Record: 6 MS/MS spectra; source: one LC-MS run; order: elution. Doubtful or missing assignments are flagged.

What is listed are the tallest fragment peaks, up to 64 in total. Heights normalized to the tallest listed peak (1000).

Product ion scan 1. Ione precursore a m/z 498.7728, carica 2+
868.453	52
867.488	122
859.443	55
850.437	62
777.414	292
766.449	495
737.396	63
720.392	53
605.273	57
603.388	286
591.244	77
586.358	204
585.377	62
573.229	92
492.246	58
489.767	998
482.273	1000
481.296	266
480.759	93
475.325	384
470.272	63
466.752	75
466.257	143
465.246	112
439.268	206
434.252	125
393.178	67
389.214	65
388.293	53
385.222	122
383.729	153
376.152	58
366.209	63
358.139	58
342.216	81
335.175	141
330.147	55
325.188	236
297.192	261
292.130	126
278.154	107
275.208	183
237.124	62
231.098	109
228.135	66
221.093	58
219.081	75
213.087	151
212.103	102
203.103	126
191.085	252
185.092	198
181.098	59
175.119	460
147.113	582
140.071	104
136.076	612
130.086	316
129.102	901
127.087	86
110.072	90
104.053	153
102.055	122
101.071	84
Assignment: TEYNTLKK
Conf.: 0.85
Close rivals: -
Modified residues: none
Theoretical neutral mass: 995.5288 Da
Backbone bonds with an ion: 5 of 7
Peak assignments: parent-H2O(2+) at 489.77, y1-H2O at 129.10, immonium Y at 136.08, y1 at 147.11, y6 at 766.45, y1-NH3 at 130.09, y5 at 603.39, y5-NH3 at 586.36, y2 at 275.21, y6(2+) at 383.73, b2-H2O at 213.09, a2 at 203.10, immonium E at 102.06, b2 at 231.10, b5-H2O at 591.24, b7 at 850.44, y5-H2O at 585.38, internal YNTL at 492.25, b3-H2O at 376.15, y3 at 388.29

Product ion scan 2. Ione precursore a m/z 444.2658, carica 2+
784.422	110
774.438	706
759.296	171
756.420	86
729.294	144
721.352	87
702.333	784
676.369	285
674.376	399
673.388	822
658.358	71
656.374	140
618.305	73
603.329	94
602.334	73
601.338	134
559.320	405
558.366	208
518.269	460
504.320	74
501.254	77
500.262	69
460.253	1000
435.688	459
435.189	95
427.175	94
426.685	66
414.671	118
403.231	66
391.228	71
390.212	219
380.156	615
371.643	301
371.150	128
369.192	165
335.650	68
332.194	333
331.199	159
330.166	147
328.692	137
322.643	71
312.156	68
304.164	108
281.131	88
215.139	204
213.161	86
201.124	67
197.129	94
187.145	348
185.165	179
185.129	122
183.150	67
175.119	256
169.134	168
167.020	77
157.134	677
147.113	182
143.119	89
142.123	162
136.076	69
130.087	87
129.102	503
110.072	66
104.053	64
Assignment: LTDIIGQK
Conf.: 0.80
Close rivals: -
Peak assignments: y6 at 673.39, y7 at 774.44, y1-H2O at 129.10, a2 at 187.15, y3 at 332.19, y5 at 558.37, b2 at 215.14, y1 at 147.11, b3 at 330.17, b2-H2O at 197.13, y1-NH3 at 130.09, y7-H2O at 756.42, b3-H2O at 312.16

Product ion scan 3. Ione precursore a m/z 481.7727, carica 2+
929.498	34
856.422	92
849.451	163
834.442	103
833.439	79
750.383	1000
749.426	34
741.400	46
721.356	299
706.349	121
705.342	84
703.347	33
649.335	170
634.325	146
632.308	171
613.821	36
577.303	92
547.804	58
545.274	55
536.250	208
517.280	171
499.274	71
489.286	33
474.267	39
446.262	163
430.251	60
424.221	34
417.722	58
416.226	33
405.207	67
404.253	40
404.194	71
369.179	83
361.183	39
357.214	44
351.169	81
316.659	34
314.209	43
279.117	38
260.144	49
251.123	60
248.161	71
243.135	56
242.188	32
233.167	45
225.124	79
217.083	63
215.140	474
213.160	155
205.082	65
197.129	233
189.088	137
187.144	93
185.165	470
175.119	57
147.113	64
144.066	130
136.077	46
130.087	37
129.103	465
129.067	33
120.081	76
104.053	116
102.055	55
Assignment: IVTLMTER
Conf.: 0.95
Close rivals: -
Modified residues: none
Theoretical neutral mass: 961.5267 Da
Backbone bonds with an ion: 6 of 7
Species: Methanococcus maripaludis
Peak assignments: y6 at 750.38, a2 at 185.17, y4 at 536.25, y5-NH3 at 632.31, y5 at 649.34, y7 at 849.45, b2 at 213.16, immonium M at 104.05, y3 at 405.21, y1 at 175.12, immonium E at 102.06, b3 at 314.21, y5-NH3(2+) at 316.66, y7-H2O(2+) at 416.23

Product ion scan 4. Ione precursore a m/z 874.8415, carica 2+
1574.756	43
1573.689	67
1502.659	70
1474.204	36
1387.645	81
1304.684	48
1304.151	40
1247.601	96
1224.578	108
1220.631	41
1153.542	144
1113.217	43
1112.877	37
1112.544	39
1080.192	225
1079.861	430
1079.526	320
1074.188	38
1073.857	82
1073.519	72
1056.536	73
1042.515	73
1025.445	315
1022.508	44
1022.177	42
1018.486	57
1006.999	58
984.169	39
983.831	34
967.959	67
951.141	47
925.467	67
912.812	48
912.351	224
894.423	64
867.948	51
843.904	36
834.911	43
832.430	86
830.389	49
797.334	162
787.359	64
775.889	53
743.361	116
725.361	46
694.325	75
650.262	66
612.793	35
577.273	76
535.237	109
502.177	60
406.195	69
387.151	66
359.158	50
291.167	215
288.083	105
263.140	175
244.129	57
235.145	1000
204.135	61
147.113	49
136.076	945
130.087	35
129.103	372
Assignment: no reliable match

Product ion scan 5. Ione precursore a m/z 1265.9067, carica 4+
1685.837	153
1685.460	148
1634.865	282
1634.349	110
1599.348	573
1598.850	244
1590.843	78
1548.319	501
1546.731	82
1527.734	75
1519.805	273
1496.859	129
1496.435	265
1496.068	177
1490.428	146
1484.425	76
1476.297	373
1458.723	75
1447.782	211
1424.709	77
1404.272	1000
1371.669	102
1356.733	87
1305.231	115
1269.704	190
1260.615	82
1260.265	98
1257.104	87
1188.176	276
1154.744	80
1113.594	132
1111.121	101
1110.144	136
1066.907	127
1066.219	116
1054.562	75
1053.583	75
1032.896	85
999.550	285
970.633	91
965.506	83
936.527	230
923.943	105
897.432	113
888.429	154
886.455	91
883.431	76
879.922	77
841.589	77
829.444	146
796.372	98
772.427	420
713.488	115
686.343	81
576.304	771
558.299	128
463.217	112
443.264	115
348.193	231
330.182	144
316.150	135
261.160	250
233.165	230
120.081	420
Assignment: no peptide assigned

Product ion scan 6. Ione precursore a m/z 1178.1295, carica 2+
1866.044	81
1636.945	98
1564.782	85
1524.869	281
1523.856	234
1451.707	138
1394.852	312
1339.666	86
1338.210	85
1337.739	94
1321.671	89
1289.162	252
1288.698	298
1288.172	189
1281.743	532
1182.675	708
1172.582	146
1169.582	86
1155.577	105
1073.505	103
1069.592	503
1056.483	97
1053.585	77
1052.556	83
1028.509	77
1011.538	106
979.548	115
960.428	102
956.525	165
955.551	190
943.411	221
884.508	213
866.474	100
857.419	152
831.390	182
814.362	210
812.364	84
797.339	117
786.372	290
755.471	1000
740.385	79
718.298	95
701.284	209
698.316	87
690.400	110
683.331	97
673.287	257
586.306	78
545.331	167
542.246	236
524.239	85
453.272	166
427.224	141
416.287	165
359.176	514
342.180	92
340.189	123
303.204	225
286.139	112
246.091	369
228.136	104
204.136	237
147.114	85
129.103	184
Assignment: no peptide assigned

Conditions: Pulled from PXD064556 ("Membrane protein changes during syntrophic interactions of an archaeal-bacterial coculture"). The study covers Nitratidesulfovibrio vulgaris str. Hildenborough and Methanococcus maripaludis S2. Experimental condition: treatment: monoculture; material: whole cells; medium: CCMA medium, anaerobic, 37 °C; time: stationary phase. Digestion was done with trypsin. MS/MS on Orbitrap Exploris 480, fragmentation by HCD.